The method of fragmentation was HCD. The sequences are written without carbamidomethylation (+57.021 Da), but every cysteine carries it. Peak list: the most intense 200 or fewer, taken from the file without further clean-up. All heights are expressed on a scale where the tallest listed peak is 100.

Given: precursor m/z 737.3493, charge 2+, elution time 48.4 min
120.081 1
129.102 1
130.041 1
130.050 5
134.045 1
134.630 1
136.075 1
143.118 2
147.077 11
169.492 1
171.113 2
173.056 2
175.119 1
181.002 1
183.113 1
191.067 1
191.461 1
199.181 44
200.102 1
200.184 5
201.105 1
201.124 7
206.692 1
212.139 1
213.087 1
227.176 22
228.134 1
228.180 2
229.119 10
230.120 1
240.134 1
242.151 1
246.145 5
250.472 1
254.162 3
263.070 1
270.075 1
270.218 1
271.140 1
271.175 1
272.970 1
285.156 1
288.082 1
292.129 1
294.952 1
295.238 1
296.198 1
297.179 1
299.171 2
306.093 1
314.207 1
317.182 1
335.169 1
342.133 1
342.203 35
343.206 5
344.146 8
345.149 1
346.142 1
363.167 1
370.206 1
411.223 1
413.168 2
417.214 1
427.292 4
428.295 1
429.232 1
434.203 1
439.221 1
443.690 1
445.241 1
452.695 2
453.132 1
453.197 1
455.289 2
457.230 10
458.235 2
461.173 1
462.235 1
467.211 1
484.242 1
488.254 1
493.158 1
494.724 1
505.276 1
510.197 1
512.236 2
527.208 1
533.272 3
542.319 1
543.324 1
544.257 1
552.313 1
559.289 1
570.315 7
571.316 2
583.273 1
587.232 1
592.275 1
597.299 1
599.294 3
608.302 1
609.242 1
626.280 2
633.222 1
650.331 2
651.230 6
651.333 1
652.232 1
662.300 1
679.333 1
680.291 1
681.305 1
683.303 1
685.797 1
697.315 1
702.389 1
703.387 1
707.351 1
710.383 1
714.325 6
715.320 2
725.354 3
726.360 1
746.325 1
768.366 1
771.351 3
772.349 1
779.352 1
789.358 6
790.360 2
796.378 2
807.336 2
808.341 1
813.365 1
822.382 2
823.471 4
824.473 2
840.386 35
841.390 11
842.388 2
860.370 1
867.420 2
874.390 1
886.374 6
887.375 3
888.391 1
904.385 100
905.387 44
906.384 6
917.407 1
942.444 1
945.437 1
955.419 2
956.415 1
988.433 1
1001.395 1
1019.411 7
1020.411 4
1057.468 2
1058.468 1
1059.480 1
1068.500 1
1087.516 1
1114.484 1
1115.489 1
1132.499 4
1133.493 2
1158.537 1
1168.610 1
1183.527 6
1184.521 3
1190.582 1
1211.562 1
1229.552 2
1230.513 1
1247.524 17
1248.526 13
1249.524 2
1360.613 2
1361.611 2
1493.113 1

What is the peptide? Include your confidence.
LLDLDPRPTM[Oxidation]DGD, confident

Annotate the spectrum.
904.385 -> y8; 199.181 -> a2; 905.387 -> y8 13C; 342.203 -> b3; 840.386 -> y8-CH4SO; 227.176 -> b2; 1247.524 -> y11; 1248.526 -> y11 13C; 841.390 -> y8-CH4SO 13C; 229.119 -> int. LD; 457.230 -> int. LDLD; 344.146 -> int. DLD; 1019.411 -> y9; 570.315 -> b5; 201.124 -> int. LD-CO; 886.374 -> y8-H2O; 906.384 -> y8 13C2; 714.325 -> int. PRPTM[Oxidation]D; 1183.527 -> y11-CH4SO; 651.230 -> y6; 343.206 -> b3 13C; 200.184 -> a2 13C; 823.471 -> b7; 427.292 -> a4; 1132.499 -> y10; 1020.411 -> y9 13C; 1184.521 -> y11-CH4SO 13C; 254.162 -> int. PR; 887.375 -> y8-H2O 13C; 599.294 -> int. PRPTM[Oxidation]; 455.289 -> b4; 228.180 -> b2 13C; 458.235 -> int. LDLD 13C; 571.316 -> b5 13C; 1249.524 -> y11 13C2; 824.473 -> b7 13C; 1360.613 -> y12; 452.695 -> y8(2+); 955.419 -> y9-CH4SO; 173.056 -> y2-H2O; 807.336 -> y7; 1133.493 -> y10 13C; 842.388 -> y8-CH4SO 13C2; 1361.611 -> y12 13C; 1114.484 -> y10-H2O; 306.093 -> y3; 1068.500 -> y10-CH4SO; 652.232 -> y6 13C; 587.232 -> y6-CH4SO; 288.082 -> y3-H2O; 443.690 -> y8-H2O(2+); 345.149 -> int. DLD 13C; 1168.610 -> b10; 461.173 -> int. PTM[Oxidation]D; 542.319 -> a5; 191.067 -> y2; 453.132 -> y4; 230.120 -> int. LD 13C; 453.197 -> y8(2+) 13C; 1115.489 -> y10-H2O 13C; 956.415 -> y9-CH4SO 13C; 428.295 -> a4 13C; 213.087 -> int. DP; 808.341 -> y7 13C; 633.222 -> y6-H2O; 134.045 -> y1; 543.324 -> a5 13C; 1001.395 -> y9-H2O; 314.207 -> a3; 263.070 -> int. M[Oxidation]D; 346.142 -> int. PTM[Oxidation]

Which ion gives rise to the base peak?
The annotation at m/z 904.385 is y8, which stands for the last 8 residues (PRPTMDGD), charge 1+.

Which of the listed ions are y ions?
y1, y2, y3, y4, y6, y7, y8, y9, y10, y11 and y12.